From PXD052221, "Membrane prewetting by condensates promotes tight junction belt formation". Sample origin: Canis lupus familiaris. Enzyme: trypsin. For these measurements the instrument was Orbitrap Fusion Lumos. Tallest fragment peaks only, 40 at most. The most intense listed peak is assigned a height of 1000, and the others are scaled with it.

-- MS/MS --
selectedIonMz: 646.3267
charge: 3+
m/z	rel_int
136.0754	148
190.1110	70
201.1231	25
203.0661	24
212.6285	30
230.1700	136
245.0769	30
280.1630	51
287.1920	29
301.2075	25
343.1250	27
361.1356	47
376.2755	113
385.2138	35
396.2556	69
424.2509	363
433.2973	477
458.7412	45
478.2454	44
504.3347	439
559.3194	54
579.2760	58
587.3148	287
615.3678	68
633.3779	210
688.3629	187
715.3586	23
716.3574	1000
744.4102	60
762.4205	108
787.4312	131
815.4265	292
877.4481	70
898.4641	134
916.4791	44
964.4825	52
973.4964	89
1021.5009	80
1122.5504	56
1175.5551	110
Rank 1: (+229.16)-GHYEVTGSDEEAGK(+229.16) (firm)
Modified residues: a TMT 6/10/11-plex tag on the N-terminus and a TMT 6/10/11-plex tag on K14; Elemental formula: C77[13C]8H131N19[15N]2O30; Mass error: +0.1 ppm; Share of listed intensity explained: 96%; Protein match: AHNAK nucleoprotein (AHNAK, A0A8C0MJ24); Protein positions: 6085-6098; Species: Canis lupus; Stretches of unproven order: none
Identified fragments: y1 +K(+229.16) = 376.2755 | y2 +G = 433.2973 | y3 +A = 504.3347 | y4 +E = 633.3779 | y5 +E = 762.4205 | y6 +D = 877.4481 | y7 +S = 964.4825 | y8 +G = 1021.5009 | y9 +T = 1122.5504 | b1 +(+229.16)-G = 287.1920 | b2 +H = 424.2509 | b2++ = 212.6285 | b3 +Y = 587.3148 | b4 +E = 716.3574 | b5 +V = 815.4265 | b6 +T = 916.4791 | b6++ = 458.7412 | b7 +G = 973.4964 | b9 +SD = 1175.5551 | y4-H2O = 615.3678 | y5-H2O = 744.4102 | b6-H2O = 898.4641 | b7-H2O++ = 478.2454 | b9-H2O++ = 579.2760 | a2 = 396.2556 | a3 = 559.3194 | a4 = 688.3629 | a5 = 787.4312 | int. VT = 201.1231 | int. SD = 203.0661 | int. DE = 245.0769 | int. TGSD = 361.1356 | Imm-Y = 136.0754 | intact tag = 230.1700